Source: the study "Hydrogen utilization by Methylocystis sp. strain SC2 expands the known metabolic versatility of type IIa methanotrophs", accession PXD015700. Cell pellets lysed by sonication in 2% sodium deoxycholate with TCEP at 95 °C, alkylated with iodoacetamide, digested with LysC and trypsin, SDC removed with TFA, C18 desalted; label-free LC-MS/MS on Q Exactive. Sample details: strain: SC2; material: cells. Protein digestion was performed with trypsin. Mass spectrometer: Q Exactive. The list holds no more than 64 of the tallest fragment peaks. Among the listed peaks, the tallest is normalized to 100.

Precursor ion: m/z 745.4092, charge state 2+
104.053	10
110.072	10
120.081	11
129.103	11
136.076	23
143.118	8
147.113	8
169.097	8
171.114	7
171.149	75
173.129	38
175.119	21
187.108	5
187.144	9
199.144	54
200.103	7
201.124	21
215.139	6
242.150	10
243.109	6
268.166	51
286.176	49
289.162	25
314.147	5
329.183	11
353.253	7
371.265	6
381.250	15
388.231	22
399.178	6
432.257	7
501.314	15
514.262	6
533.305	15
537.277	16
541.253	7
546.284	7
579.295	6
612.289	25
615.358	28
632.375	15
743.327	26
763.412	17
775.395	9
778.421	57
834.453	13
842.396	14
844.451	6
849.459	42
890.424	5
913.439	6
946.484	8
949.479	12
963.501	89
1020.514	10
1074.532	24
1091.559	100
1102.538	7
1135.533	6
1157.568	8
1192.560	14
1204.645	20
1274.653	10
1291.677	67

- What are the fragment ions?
  175.12 y1; 289.16 y2; 388.23 y3; 501.31 y4; 615.36 y5; 778.42 y6; 849.46 y7; 963.50 y8; 1091.56 y9; 546.28 y9²⁺; 1204.65 y10; 1291.68 y11; 199.14 b2; 286.18 b3; 1074.53 y9-NH3; 1274.65 y11-NH3; 268.17 b3-H2O; 381.25 b4-H2O; 171.15 a2; 169.10 internal-VS-H2O; 173.13 internal-SI-CO; 187.11 internal-VS; 201.12 internal-SI; 242.15 internal-IQ; 243.11 internal-QN; 314.15 internal-QNA; 329.18 internal-SIQ; 136.08 immonium Y

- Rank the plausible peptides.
  VVSIQNAYNLVNR - 0.99

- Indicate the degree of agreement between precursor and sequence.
  Error -0.7 ppm vs. calculated m/z 745.4097.

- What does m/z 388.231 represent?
  m/z 388.231 is due to y3, that is, the last 3 residues (VNR), charge 1+.

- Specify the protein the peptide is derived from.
  Protein tas (EHO51_09725, A0A3G8M4Z4, Methylocystis rosea), residues 204 to 216.